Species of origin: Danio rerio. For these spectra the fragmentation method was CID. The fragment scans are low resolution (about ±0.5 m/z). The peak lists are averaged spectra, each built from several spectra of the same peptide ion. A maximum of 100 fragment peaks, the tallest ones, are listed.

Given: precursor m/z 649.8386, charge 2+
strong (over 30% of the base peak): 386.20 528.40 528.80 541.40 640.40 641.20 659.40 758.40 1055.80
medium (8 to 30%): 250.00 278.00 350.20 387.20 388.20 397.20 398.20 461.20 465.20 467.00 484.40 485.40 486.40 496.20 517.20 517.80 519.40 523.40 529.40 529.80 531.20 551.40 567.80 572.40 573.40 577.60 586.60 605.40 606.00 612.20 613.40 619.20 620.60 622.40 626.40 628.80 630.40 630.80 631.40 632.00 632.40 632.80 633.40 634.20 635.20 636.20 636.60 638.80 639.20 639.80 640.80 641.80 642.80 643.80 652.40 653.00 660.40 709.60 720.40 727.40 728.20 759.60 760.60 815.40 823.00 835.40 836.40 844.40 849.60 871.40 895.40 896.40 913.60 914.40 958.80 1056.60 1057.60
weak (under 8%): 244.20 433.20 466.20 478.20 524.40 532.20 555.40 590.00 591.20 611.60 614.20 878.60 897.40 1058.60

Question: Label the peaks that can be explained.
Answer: y3 386.20 | y4 485.40 | y5 572.40 | y6 659.40 | y7 758.40 | y8 871.40 | y9 958.80 | y10 1055.80 | y10++ 528.40 | b2 244.20 | b5 541.40 | b6 640.40 | b7 727.40 | b9 913.60 | y5-NH3 555.40 | b5-H2O 523.40 | b6-H2O 622.40 | y3 isotope 387.20 | y4 isotope 486.40 | b9 isotope 914.40

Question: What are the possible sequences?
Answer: DQPSIVSSVPNR, 0.99

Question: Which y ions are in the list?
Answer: y3, y4, y5, y6, y7, y8, y9 and y10.